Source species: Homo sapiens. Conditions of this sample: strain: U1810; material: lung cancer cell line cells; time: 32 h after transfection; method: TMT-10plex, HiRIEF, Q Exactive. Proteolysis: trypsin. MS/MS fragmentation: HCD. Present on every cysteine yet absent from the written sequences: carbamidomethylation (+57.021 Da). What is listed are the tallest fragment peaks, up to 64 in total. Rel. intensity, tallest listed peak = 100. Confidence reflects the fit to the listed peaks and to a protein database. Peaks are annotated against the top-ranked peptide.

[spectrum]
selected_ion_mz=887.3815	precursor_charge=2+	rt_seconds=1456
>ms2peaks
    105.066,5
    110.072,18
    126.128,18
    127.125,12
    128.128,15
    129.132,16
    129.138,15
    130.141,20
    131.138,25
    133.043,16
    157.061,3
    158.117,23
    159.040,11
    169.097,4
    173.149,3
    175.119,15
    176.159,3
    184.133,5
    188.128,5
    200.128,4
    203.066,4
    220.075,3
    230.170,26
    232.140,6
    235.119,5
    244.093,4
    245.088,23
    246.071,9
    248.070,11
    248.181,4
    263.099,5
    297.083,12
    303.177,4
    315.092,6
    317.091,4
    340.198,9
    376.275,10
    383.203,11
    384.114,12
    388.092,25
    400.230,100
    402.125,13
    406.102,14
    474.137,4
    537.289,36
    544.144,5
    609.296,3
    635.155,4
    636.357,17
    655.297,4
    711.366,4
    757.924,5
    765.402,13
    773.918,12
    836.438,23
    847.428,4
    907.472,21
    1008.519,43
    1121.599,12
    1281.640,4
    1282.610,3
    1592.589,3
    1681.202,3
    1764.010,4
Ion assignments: 175.119 y1, 232.140 y2, 303.177 y3, 400.230 y4, 537.289 y5, 636.357 y6, 765.402 y7, 836.438 y8, 907.472 y9, 1008.519 y10, 1121.599 y11, 1281.640 y12, 159.040 b1, 246.071 b2, 406.102 b3, 383.203 y4-NH3, 388.092 b3-H2O, 635.155 b5-H2O, 169.097 PA internal, 220.075 SC-CO internal, 235.119 HP internal, 248.070 SC internal, 110.072 imm(H), 133.043 imm(C(cam))
Peptide matches:
* [+43.0058]-DSCSCLTAAEVHPAGR - 99%
Monoisotopic mass: 1772.7570 Da | Error: -4.8 ppm | Share of listed intensity explained: 54% | Bond coverage: 15 of 15 | Neutral mass: 1772.748 Da | Residues whose order the peaks leave open: none